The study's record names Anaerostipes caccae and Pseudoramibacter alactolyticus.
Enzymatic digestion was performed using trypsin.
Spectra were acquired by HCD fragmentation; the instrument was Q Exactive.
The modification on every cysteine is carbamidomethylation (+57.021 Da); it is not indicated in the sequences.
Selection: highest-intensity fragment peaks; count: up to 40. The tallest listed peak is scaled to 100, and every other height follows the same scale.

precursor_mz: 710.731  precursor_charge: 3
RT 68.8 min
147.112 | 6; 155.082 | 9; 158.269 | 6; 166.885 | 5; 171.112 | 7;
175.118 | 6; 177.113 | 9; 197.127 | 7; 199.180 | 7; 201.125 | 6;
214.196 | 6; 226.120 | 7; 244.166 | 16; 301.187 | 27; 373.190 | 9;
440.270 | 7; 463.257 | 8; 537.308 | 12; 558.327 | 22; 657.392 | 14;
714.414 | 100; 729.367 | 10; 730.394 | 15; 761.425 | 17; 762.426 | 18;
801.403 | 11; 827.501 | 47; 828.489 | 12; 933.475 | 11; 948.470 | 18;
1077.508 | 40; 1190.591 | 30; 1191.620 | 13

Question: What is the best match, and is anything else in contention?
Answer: TKEELEAFELLIGVSGIGPK - 99%

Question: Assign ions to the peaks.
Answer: y1 (147.112), int(GP) (155.082), int(IG) (171.112), y2 (244.166), y3 (301.187), y6 (558.327), y7 (657.392), y8 (714.414), b7 (801.403), y9 (827.501), b8 (948.470), b9 (1077.508), b10 (1190.591)